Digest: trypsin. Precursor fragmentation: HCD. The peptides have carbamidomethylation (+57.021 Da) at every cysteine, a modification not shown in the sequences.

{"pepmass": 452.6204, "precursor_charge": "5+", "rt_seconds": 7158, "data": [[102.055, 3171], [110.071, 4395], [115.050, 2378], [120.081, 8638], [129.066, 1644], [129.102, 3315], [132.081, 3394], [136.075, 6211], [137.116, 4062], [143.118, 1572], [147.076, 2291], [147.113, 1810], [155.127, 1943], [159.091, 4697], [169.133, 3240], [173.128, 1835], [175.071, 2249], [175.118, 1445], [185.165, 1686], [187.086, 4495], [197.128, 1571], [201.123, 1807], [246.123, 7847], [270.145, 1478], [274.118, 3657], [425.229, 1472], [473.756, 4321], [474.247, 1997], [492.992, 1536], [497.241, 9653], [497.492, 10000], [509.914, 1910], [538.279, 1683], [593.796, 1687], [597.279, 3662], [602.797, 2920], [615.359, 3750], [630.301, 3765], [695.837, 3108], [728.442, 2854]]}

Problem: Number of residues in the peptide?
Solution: It has 18 residues.

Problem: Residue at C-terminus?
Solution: It is arginine (R).

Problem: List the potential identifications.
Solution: SWPVDFHWEEPSSRKESR (prob. 99%)

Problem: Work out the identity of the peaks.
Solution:
- y1, 175.118
- y7²⁺, 425.229
- y8²⁺, 473.756
- y9²⁺, 538.279
- y10²⁺, 602.797
- y11²⁺, 695.837
- y12³⁺, 509.914
- y14³⁺, 597.279
- y15³⁺, 630.301
- b2, 274.118
- y10-H2O²⁺, 593.796
- a2, 246.123
- int. SS-CO, 147.076
- int. PV-CO, 169.133
- int. SS, 175.071
- int. PV, 197.128
- Imm-E, 102.055
- Imm-H, 110.071
- Imm-F, 120.081
- Imm-W, 159.091

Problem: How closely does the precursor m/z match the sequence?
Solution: Error +6.7 ppm vs. calculated m/z 452.6174.

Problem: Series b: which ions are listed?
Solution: b2.

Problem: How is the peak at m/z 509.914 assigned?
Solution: The m/z 509.914 peak is y12³⁺, meaning the last 12 residues (HWEEPSSRKESR), charge 3+.